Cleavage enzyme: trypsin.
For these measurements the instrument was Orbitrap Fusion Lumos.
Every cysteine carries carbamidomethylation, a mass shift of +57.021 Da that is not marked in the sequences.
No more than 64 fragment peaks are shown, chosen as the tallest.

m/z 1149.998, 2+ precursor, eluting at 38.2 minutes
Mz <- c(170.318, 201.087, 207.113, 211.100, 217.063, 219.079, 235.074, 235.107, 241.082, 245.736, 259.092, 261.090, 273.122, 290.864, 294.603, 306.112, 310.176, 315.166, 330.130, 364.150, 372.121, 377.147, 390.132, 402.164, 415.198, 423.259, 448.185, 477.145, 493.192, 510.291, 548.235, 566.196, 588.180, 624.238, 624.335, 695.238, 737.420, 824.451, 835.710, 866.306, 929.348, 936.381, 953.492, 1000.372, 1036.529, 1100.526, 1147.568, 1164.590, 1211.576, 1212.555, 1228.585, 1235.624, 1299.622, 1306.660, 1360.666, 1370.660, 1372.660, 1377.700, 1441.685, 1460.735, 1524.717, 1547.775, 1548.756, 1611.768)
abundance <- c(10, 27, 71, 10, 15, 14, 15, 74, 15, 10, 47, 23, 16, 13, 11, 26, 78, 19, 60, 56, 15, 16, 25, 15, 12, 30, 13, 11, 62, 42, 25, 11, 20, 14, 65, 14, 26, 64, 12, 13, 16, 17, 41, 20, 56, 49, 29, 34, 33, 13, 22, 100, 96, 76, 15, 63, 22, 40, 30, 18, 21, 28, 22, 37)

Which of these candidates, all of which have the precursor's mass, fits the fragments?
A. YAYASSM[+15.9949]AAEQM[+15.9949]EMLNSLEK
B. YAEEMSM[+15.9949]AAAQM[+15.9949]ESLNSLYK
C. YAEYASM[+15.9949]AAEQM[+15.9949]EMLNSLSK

B, i.e. YAEEMSM[+15.9949]AAAQM[+15.9949]ESLNSLYK. Matched b and y ions stand at 1 for A, 17 for B and 2 for C.

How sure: strong, 95%
Competing matches: YAEEM[+15.9949]SMAAAQM[+15.9949]ESLNSLYK (very weak, 5%)
Annotation, assuming the first: 201.09 int(AE); 207.11 a2; 217.06 int(SM[+15.9949]-H2O); 219.08 int(MS); 235.07 int(SM[+15.9949]); 235.11 b2; 241.08 int(EE-H2O); 259.09 int(EE); 261.09 int(EM); 306.11 int(SM[+15.9949]A); 310.18 y2; 315.17 int(SLN); 330.13 int(AEE); 364.15 b3; 372.12 int(EEM-H2O); 377.15 int(SM[+15.9949]AA); 390.13 int(EEM); 423.26 y3; 493.19 b4; 510.29 y4; 624.24 b5; 624.34 y5; 737.42 y6; 824.45 y7; 936.38 b9-CH4SO; 953.49 y8; 1000.37 b9; 1036.53 y9-CH4SO; 1100.53 y9; 1164.59 y10-CH4SO; 1228.59 y10; 1235.62 y11-CH4SO; 1299.62 y11; 1306.66 y12-CH4SO; 1370.66 y12; 1377.70 y13-CH4SO; 1441.69 y13; 1611.77 y15-CH4SO